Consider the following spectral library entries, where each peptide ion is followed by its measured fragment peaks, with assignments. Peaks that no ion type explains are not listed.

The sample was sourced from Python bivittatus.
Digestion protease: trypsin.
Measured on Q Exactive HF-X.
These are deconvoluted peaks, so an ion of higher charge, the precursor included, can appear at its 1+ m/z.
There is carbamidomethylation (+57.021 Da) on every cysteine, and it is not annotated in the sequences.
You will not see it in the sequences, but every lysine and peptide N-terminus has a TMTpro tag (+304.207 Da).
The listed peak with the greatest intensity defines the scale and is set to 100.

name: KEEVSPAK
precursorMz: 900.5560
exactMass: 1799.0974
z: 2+
mz: [305.214,451.320,619.410,706.442,737.516,805.511,866.559,934.548,967.606,995.601,1063.595,1066.673,1094.670,1153.708,1163.690,1181.702,1349.792,1800.104]
y: [2,5,10,8,5,2,3,2,1,6,3,2,8,1,2,10,3,100]
ion: ["cleaved tag","y1","y3","y4","b1","y5","b2","y6","a3","b3","y7","a4","b4","a5","b5-H2O","b5","b7","prec"]
Certainty: 99%

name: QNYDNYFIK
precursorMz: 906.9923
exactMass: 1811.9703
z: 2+
mz: [136.076,305.214,433.273,451.320,547.316,564.404,682.383,710.380,711.473,825.407,939.449,988.580,1074.517,1102.510,1103.603,1221.580,1249.580,1362.665,1380.709,1812.969]
y: [10,37,34,100,18,33,10,11,36,44,38,24,20,47,12,12,48,30,12,90]
ion: ["imm Y","cleaved tag","b1","y1","b2","y2","a3","b3","y3","b4","b5","y5","a6","b6","y6","a7","b7","b8","y8","prec"]
Certainty: 99%